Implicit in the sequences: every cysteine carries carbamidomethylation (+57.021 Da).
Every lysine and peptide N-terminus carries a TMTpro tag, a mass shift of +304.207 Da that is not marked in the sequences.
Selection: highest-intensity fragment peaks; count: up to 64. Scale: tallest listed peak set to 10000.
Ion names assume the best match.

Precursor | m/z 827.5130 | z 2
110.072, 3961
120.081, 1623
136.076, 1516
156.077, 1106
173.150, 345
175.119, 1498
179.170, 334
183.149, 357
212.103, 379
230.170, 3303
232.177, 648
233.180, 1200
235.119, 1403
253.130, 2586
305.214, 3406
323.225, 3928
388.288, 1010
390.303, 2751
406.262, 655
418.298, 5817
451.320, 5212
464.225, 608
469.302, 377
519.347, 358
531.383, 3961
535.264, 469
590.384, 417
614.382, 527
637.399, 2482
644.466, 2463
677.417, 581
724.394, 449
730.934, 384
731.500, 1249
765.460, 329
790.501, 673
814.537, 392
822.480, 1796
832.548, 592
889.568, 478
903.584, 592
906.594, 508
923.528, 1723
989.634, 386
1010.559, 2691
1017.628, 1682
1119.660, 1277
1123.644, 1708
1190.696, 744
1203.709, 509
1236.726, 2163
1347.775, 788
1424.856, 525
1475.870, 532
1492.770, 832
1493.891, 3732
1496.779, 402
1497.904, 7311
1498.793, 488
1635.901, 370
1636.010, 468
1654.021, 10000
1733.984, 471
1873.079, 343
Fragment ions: y1+ (451.320) | y2+ (637.399) | y3+ (765.460) | y4+ (822.480) | y5+ (923.528) | y6+ (1010.559) | y7+ (1123.644) | y8+ (1236.726) | b1+ (418.298) | b2+ (531.383) | b3+ (644.466) | b4+ (731.500) | b5+ (832.548) | b6+ (889.568) | b7+ (1017.628) | b8+ (1203.709) | b5-H2O+ (814.537) | a1+ (390.303) | a7+ (989.634) | prec+ (1654.021) | whole tag (305.214)
Putative peptide: ILLSTGQWK (near certain)
Modifications: only the fixed ones
Mass error: +0.2 ppm
Explained intensity: 51%
Protein match: Tubulin--tyrosine ligase (TTL, A0A9F2NBT7)
Neutral mass: 1653.011 Da

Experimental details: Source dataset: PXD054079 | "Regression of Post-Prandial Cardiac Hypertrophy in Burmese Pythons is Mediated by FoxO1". Sample from Python bivittatus. Experimental condition: material: heart ventricle tissue; mixed: pooled feeding timepoints (TMT multiplex). Digestion protease: trypsin. Data acquired on Q Exactive HF-X. These are deconvoluted peaks, so an ion of higher charge, the precursor included, can appear at its 1+ m/z.